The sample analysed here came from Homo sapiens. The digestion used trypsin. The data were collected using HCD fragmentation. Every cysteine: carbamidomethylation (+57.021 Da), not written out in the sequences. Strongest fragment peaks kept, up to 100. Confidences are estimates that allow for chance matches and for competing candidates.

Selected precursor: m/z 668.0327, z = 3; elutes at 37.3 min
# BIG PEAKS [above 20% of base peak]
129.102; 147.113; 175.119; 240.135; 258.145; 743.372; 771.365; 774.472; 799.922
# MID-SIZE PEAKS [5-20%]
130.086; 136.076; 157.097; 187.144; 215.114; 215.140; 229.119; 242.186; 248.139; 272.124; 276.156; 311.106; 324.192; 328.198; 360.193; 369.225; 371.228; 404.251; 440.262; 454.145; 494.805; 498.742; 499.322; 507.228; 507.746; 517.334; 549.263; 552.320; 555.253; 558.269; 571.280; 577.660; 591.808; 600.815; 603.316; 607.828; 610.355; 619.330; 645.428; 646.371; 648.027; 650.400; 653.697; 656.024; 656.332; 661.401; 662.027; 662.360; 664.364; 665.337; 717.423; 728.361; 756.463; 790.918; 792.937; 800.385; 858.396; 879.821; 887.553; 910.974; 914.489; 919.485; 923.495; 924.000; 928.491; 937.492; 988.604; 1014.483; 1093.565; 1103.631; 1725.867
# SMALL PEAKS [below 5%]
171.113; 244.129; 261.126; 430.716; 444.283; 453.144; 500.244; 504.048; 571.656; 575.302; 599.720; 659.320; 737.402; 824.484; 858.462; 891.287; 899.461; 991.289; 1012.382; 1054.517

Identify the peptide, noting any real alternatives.
[Carbamyl]-LDLRDDKDTIEKLKEK 99%

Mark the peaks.
  129.102 a1
  130.086 y1-NH3
  147.113 y1
  157.097 b1
  187.144 int TI-CO
  215.140 int TI
  229.119 int DL
  242.186 int KL
  244.129 a2
  258.145 y2-H2O
  272.124 b2
  276.156 y2
  371.228 int IEK
  404.251 y3
  444.283 y7²⁺
  494.805 y8²⁺
  498.742 b8-H2O²⁺
  499.322 y4-H2O
  500.244 int DLRD
  507.746 b8²⁺
  517.334 y4
  549.263 b9-H2O²⁺
  552.320 y9²⁺
  558.269 b9²⁺
  577.660 y14³⁺
  645.428 y5
  656.332 b5
  662.027 prec-H2O³⁺
  662.360 prec-NH3³⁺
  743.372 a6
  756.463 y6-H2O
  771.365 b6
  774.472 y6
  790.918 b13-H2O²⁺
  799.922 b13²⁺
  887.553 y7
  899.461 b7
  914.489 y15-H2O²⁺
  919.485 b15-H2O²⁺
  923.495 y15²⁺
  924.000 y15²⁺ iso1
  928.491 b15²⁺
  988.604 y8
  1014.483 b8
  1103.631 y9